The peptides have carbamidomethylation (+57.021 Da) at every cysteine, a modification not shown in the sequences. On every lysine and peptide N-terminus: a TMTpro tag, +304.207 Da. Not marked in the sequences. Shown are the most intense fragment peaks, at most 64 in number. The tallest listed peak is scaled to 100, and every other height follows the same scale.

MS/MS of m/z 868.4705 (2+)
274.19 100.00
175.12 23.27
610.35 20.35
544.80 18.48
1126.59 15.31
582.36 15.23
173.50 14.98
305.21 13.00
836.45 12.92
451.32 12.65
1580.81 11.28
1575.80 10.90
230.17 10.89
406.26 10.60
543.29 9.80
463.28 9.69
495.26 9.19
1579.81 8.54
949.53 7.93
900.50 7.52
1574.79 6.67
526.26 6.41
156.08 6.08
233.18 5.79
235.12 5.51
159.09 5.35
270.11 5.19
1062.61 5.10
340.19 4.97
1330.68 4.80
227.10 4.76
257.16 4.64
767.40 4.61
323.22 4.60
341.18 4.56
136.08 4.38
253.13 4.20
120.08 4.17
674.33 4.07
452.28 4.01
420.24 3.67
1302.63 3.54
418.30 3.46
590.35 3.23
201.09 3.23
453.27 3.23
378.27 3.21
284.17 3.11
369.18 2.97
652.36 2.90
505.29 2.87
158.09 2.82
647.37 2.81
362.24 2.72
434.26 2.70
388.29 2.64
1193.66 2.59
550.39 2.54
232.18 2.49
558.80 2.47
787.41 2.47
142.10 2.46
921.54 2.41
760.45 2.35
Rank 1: TGFPEIIMPGDVR (prob. 99%)
Formula: C72[13C]7H127N17[15N]2O22S; Precursor error: -2.0 ppm; Explained intensity: 61%; Cleavages seen: 9 of 12; Measured neutral mass: 1734.926 Da; Residues the ladder does not order: P4-E5, P9-D11
Interpreted peaks:
Imm-F	120.08
y1-NH3	158.09
y1	175.12
int PE	227.10
y2-NH3	257.16
int PGD	270.11
y2	274.19
whole tag	305.21
int PEI	340.19
int PGDV	369.18
a1	378.27
b1	406.26
int PEII	453.27
b2	463.28
y5-NH3	526.26
y5	543.29
a3	582.36
b3	610.35
y6	674.33
y7	787.41
b5	836.45
y8	900.50
a6	921.54
b6	949.53
b7	1062.61
y10	1126.59
b8	1193.66
y12	1330.68

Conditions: Source species: Rattus norvegicus. Brain proteomes of two parental rat strains and 29 HXB/BXH recombinant inbred strains were profiled by TMT-based proteomics to map genetic regulation of protein expression. Runs are fractions of pooled TMT-labelled samples, so individual strains are mixed within each run. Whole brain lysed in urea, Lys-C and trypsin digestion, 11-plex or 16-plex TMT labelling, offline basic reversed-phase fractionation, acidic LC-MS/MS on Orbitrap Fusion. The sample: material: whole brain. The enzyme used for digestion was trypsin. These are HCD spectra acquired on Orbitrap Fusion.